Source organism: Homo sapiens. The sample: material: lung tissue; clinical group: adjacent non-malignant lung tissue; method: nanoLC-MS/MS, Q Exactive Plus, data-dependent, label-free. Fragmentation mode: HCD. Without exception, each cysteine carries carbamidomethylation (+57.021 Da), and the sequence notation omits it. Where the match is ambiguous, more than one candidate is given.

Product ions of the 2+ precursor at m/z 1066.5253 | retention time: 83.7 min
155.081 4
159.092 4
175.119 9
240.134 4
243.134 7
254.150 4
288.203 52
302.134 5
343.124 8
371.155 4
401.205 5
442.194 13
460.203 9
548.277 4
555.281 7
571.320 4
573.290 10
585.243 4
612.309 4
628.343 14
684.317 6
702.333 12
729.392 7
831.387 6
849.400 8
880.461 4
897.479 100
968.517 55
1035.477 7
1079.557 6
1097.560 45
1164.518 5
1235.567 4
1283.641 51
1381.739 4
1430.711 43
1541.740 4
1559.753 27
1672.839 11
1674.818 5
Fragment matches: [(155.081, "int(GP)"), (159.092, "Imm-W"), (175.119, "y1"), (240.134, "int(APA)"), (243.134, "int(LE)"), (288.203, "y2"), (302.134, "b3"), (371.155, "b4-H2O"), (401.205, "int(SALE)"), (442.194, "b5-H2O"), (460.203, "b5"), (555.281, "b6-H2O"), (571.320, "y5"), (573.290, "b6"), (628.343, "y6"), (684.317, "b7-H2O"), (702.333, "b7"), (729.392, "y7"), (831.387, "b8-H2O"), (849.400, "b8"), (880.461, "y9-NH3"), (897.479, "y9"), (968.517, "y10"), (1035.477, "b9"), (1079.557, "y11-H2O"), (1097.560, "y11"), (1164.518, "b10"), (1235.567, "b11"), (1283.641, "y12"), (1430.711, "y13"), (1541.740, "y14-H2O"), (1559.753, "y14"), (1672.839, "y15")]
Likeliest peptide: SN[+0.9840]VSALEFWEAPATGPADIR (good)
Theoretical neutral mass: 2131.0222 Da
Precursor mass error: +6.5 ppm
Cleavages seen: 13 of 19
Protein: Matrix metalloproteinase-28 (MMP28, Q9H239)
Position in protein: 163-182
Measured neutral mass: 2131.036 Da
Order not shown by the fragments: S1-V3, S4-A5, P12-A13, P16-D18